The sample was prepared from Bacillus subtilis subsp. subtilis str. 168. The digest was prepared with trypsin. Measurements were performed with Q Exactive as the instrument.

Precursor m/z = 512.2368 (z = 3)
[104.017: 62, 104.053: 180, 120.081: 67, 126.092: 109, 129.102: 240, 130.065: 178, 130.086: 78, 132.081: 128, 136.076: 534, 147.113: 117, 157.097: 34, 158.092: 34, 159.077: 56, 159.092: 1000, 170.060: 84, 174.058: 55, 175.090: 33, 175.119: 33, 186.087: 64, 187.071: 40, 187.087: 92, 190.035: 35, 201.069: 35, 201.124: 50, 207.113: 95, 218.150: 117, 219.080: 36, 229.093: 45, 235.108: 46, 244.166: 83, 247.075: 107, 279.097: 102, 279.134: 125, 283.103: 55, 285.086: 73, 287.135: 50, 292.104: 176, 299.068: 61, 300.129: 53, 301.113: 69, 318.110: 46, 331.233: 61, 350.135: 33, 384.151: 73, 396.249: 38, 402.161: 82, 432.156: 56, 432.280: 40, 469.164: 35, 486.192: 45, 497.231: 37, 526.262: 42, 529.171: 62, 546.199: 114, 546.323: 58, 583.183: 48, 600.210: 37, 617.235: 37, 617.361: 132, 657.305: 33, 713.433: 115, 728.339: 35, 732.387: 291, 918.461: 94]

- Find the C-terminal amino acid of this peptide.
  It is lysine (K).

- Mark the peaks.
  [(147.11, "y1"), (218.15, "y2"), (331.23, "y3"), (432.28, "y4"), (546.32, "y5"), (617.36, "y6"), (732.39, "y7"), (918.46, "y8"), (247.08, "b2"), (318.11, "b3"), (432.16, "b4"), (546.20, "b5"), (617.24, "b6"), (129.10, "y1-H2O"), (130.09, "y1-NH3"), (201.12, "y2-NH3"), (529.17, "b5-NH3"), (600.21, "b6-NH3"), (219.08, "a2"), (158.09, "int AN-CO"), (159.08, "int DA-CO"), (186.09, "int AN"), (187.07, "int DA"), (229.09, "int NN"), (287.14, "int ANT"), (300.13, "int ANN"), (301.11, "int DAN"), (402.16, "int DANT"), (104.05, "imm(M)"), (159.09, "imm(W)")]

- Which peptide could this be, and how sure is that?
  1. MDANNAWDANTLAK (0.99)